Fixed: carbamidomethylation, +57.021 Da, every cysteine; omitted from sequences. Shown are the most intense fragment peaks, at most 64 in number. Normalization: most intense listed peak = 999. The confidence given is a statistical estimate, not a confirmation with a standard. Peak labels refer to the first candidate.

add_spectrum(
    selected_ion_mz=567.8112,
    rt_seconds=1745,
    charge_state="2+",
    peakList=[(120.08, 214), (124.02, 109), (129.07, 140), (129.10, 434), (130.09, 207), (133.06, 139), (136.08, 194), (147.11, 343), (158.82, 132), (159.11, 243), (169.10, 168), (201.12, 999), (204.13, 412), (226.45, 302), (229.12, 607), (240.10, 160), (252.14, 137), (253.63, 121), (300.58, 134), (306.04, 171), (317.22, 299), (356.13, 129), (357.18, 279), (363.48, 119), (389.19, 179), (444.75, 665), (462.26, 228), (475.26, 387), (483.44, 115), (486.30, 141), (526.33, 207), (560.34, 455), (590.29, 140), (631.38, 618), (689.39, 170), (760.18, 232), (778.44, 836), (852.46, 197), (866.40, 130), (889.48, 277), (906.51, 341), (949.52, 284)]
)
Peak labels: 147.11: y1 | 204.13: y2 | 317.22: y3 | 560.34: y6 | 631.38: y7 | 778.44: y8 | 906.51: y9 | 229.12: b2 | 357.18: b3 | 129.10: y1-H2O | 130.09: y1-NH3 | 486.30: y5-NH3 | 889.48: y9-NH3 | 444.75: y9-H2O^2+ | 201.12: a2 | 129.07: int AG | 120.08: immonium F
Call: VEQFAGSVLGK (99%)
Modified residues: none
Calculated monoisotopic mass: 1133.6081 Da
Precursor error: -0.2 ppm
Matched intensity: 62%
Backbone bonds with an ion: 7 of 10
Order not fixed by the main ion series: V1-E2, G6-V8

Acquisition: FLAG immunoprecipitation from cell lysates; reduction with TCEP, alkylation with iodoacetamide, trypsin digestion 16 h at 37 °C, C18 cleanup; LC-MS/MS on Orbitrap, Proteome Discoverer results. Recorded for this sample: organism: Mycobacterium smegmatis; material: cell lysate immunoprecipitate; treatment: anti-FLAG pull-down; time: 12 h growth. Digestion: trypsin. The instrument in this experiment was orbitrap; ions were fragmented by HCD.